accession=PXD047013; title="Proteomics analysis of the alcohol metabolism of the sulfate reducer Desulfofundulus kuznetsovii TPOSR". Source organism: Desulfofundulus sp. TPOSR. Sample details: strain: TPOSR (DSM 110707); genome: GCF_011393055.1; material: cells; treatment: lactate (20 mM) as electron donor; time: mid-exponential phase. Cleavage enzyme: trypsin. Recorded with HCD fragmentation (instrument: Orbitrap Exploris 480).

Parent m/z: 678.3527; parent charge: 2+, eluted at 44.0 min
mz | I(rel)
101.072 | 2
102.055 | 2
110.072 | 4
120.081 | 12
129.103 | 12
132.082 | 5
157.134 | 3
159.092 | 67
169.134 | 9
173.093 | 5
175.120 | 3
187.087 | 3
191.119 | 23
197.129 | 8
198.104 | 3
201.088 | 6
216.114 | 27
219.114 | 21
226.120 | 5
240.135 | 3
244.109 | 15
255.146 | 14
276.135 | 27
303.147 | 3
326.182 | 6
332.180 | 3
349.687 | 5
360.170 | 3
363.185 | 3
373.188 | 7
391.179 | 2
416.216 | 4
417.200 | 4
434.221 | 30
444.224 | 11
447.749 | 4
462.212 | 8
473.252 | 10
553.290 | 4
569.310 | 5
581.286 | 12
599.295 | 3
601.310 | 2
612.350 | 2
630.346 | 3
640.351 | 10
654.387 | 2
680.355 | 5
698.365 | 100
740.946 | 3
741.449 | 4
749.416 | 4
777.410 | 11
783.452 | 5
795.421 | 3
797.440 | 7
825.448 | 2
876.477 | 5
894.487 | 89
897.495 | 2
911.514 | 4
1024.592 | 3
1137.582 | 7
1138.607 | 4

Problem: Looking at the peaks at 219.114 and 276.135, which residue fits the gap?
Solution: Observed difference: 57.021. Matching residue: glycine (G). Residue mass: 57.021.

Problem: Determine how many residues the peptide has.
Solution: A total of 12 residues.

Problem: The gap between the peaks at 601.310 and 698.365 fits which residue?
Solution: Peak-to-peak difference 97.055; matches proline (P), residue mass 97.053.

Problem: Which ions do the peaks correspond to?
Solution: 255.15 y2 | 326.18 y3 | 473.25 y4 | 601.31 y5 | 698.37 y6 | 349.69 y6^2 | 797.44 y7 | 894.49 y8 | 447.75 y8^2 | 1137.58 y10 | 219.11 b2 | 276.14 b3 | 462.21 b4 | 191.12 a2 | 434.22 a4 | 169.13 int PV-CO | 197.13 int PV | 216.11 int GW-CO | 226.12 int PQ | 244.11 int GW | 373.19 int PQF | 391.18 int FGW | 444.22 int PQFA | 569.31 int PVPQF | 581.29 int PQFAH | 640.35 int PVPQFA | 101.07 immonium Q | 110.07 immonium H | 120.08 immonium F | 159.09 immonium W

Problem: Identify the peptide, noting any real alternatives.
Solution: AFGWPVPQFAHV (confidence 0.99)

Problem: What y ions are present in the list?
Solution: y2, y3, y4, y5, y6, y7, y8 and y10.

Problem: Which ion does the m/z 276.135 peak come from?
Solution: The signal at m/z 276.135 corresponds to b3, namely the first 3 residues (AFG), charge 1+.